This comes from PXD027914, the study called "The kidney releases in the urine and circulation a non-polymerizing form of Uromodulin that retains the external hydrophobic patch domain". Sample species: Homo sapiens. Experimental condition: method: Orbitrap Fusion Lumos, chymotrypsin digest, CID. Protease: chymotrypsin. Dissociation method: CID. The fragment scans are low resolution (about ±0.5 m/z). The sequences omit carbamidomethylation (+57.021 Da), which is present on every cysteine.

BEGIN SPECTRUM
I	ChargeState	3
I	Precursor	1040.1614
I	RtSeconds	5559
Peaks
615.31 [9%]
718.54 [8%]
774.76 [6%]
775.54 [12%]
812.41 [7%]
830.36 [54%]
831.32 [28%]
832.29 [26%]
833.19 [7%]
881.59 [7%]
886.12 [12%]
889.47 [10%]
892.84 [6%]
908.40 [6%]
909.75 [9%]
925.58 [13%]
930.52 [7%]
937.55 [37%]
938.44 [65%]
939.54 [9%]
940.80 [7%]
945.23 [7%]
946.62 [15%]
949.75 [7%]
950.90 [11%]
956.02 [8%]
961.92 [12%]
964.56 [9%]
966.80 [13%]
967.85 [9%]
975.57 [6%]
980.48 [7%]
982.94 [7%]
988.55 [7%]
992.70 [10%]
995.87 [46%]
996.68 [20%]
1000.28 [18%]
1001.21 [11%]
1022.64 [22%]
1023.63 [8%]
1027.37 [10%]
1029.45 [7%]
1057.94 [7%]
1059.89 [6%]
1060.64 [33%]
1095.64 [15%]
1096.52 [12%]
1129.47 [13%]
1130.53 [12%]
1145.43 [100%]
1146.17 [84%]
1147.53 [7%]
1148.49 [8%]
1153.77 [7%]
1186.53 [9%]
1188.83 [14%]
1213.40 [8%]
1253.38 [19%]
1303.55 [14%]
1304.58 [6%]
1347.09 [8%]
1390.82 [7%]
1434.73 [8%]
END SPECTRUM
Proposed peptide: [Gln->pyro-Glu]-QQERPIRNSVDELNNNVEAVSQTSSSSF (90%)
Modifications: cyclisation to pyroglutamate on the N-terminus | Formula: C128H204N40O51 | Precursor mass error: +0.8 ppm | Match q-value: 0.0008 | Taxon: Homo sapiens | Observed mass: 3117.462 Da | Residues whose order the peaks leave open: Q1-E12, L13-V17, S25-F28
Fragment assignments:
ion	m/z
y6	615.31
b12^2+	718.54
y8-H2O	812.41
y8	830.36
y8 isotope	831.32
b8-NH3	988.55
b17^2+	995.87
y10	1000.28
y10 isotope	1001.21
b18^2+	1059.89
b19^2+	1095.64
y11	1129.47
b20^2+	1145.43
b21^2+	1188.83
b23^2+	1303.55
b24^2+	1347.09